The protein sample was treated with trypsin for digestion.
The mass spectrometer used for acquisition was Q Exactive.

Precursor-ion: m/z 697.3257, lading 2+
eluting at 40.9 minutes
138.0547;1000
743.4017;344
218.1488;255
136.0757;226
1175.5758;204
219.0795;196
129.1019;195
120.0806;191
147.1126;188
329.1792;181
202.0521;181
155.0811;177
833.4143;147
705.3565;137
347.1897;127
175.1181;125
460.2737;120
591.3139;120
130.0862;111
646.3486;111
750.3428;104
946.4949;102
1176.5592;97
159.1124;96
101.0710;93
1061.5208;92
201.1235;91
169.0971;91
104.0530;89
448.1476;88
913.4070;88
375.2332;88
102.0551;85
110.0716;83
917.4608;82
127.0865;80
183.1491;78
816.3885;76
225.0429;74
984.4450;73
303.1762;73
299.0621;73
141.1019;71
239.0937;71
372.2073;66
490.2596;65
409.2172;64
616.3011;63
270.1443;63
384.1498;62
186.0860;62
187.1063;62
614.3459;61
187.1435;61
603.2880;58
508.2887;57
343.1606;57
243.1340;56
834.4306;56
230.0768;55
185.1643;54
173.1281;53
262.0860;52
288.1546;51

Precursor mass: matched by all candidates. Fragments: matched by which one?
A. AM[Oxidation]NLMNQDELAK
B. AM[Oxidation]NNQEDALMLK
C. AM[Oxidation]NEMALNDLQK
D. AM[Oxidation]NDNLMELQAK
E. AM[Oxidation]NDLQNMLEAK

E, peptide AM[Oxidation]NDLQNMLEAK.

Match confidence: 99%
Peaks accounted for: 101.0710 imm. Q; 102.0551 imm. E; 104.0530 imm. M; 129.1019 y1-H2O; 130.0862 y1-NH3; 147.1126 y1; 155.0811 b2-CH4SO; 201.1235 y2-NH3; 218.1488 y2; 219.0795 b2; 329.1792 y3-H2O; 343.1606 internal-NDL; 347.1897 y3; 384.1498 b4-CH4SO; 448.1476 b4; 460.2737 y4; 591.3139 y5; 705.3565 y6; 816.3885 y7-NH3; 833.4143 y7; 946.4949 y8; 1061.5208 y9; 1175.5758 y10